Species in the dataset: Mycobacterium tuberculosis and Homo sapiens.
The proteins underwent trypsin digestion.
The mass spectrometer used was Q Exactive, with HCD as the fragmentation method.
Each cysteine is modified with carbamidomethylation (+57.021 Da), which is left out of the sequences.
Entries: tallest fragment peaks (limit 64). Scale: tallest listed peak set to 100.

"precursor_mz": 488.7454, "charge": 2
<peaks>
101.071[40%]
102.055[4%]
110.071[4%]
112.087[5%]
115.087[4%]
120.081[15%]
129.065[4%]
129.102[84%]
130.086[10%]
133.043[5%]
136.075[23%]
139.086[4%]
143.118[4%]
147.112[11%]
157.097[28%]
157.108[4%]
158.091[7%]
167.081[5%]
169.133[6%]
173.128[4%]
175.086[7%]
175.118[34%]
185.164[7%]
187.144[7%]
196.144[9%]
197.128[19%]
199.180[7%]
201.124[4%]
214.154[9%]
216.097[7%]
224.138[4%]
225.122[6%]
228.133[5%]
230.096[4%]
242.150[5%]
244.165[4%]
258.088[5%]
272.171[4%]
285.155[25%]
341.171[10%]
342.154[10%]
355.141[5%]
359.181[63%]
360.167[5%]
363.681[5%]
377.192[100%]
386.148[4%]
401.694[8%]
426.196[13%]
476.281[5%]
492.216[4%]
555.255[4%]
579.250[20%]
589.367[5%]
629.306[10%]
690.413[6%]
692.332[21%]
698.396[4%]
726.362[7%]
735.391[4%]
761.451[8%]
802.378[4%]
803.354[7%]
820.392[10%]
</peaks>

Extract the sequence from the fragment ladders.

Precursor m/z 488.7454 at 2+ works out to 975.476 Da neutral mass.

The y series goes from the C-terminus, and its starting value is water plus a proton (19.018):
y1 175.118: +156.100 = R
y 377.192: +202.074 = possibly A + M, or D + S (order not shown)
y 492.216: +115.024 = D
y 579.250: +87.034 = S
y 692.332: +113.082 = L/I
y 820.392: +128.060 = Q
Intact peptide (MH+) less the final y ion: 156.09 = possibly R, or G + V (order not shown)

The b series is read from the N-terminus and starts from a proton (1.007):
b 157.097: +156.090 = possibly R, or G + V (order not shown)
b 285.155: +128.058 = Q

These steps get as far as [gap 156.090]QLSD[gap 202.074]R, leaving the gaps open. I and L are not distinguished.

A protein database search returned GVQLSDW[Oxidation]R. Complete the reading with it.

156.090 Da is GV, whose residues add up to 156.090.
202.074 Da is W[Oxidation], whose residues add up to 202.074.
Whole peptide: calculated 975.477 Da, measured 975.476.

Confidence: 90%
Fragment ions:
ion	m/z
immonium Q	101.07
immonium R-NH3	112.09
a2	129.10
b2-H2O	139.09
b2	157.10
y1-H2O	157.11
y1-NH3	158.09
internal LS-CO	173.13
y1	175.12
internal LS	201.12
internal QL-CO	214.15
internal VQ	228.13
internal QL	242.15
b3	285.16
y2-H2O	359.18
y2-NH3	360.17
y2	377.19
y6-H2O++	401.69
y3	492.22
y4	579.25
y5	692.33
y6	820.39